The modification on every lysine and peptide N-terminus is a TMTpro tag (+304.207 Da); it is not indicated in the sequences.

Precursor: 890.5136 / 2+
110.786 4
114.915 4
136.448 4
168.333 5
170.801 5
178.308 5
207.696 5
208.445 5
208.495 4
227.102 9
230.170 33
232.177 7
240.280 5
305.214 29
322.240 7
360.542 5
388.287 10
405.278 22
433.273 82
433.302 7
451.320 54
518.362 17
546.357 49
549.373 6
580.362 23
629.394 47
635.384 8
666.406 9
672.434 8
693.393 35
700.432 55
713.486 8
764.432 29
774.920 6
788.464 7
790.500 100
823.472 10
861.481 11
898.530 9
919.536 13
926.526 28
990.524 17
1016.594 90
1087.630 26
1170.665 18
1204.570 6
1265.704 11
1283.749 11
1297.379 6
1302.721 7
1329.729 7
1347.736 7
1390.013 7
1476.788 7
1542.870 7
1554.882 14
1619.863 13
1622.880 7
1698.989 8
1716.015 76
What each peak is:
m/z 451.32: y1 +K
m/z 580.36: y2 +E
m/z 790.50: y4 +PL
m/z 919.54: y5 +E
m/z 1016.59: y6 +P
m/z 1087.63: y7 +A
m/z 433.27: b1 +Q
m/z 546.36: b2 +L
m/z 693.39: b3 +M[Oxidation]
m/z 764.43: b4 +A
m/z 861.48: b5 +P
m/z 990.52: b6 +E
m/z 1170.67: y8-CH4SO
m/z 1283.75: y9-CH4SO
m/z 629.39: b3-CH4SO
m/z 700.43: b4-CH4SO
m/z 926.53: b6-CH4SO
m/z 1265.70: b9-CH4SO
m/z 405.28: a1
m/z 518.36: a2
m/z 227.10: internal PE
m/z 305.21: intact tag
Candidates:
#1 QLM[Oxidation]APEPLEK, probability 0.99
Modifications: oxidation on M3; Chemical formula: C67[13C]14H136N14[15N]4O23S; Calculated mass: 1779.0098 Da; Precursor mass error: +1.6 ppm; Share of listed intensity explained: 69%; Backbone bonds with an ion: 8 of 9; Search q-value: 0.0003; Protein: Cytochrome c oxidase assembly protein COX19 (Cox19, Q8K0C8); Position in protein: 66-75; Species: Mus musculus; Order not fixed by the main ion series: P7-L8

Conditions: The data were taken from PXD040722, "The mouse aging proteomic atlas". The sample was taken from Mus musculus. Sample conditions: strain: C57BL/6J; genotype: wild type; mixed in run: ages 6, 15, 24 and 30 months. The enzyme used for digestion was trypsin. Measurements were performed with Orbitrap Fusion Lumos as the instrument.